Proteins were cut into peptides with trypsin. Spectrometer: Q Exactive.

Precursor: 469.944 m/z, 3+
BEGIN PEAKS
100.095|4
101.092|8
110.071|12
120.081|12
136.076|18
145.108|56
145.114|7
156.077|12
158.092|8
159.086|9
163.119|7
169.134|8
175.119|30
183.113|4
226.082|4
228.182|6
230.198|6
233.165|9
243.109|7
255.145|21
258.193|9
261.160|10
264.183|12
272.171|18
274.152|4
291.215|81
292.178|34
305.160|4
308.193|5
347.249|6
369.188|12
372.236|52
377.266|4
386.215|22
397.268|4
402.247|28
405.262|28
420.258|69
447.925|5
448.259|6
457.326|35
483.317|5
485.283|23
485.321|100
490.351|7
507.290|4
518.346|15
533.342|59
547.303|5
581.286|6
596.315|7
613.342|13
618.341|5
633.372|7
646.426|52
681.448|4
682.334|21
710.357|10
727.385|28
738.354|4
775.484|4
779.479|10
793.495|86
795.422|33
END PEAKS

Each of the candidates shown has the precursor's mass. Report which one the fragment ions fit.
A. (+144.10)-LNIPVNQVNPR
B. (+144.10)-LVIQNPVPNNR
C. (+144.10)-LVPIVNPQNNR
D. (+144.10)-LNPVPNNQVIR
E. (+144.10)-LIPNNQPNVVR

Choice A, (+144.10)-LNIPVNQVNPR.

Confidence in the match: very strong
Assigned peaks:
- tag ion, 145.108
- y1-NH3, 158.092
- y1, 175.119
- a1, 230.198
- y2-NH3, 255.145
- b1, 258.193
- y2, 272.171
- y3-NH3, 369.188
- b2, 372.236
- y3, 386.215
- a3, 457.326
- y4, 485.283
- b3, 485.321
- y5-NH3, 596.315
- y5, 613.342
- b5, 681.448
- y6-NH3, 710.357
- y6, 727.385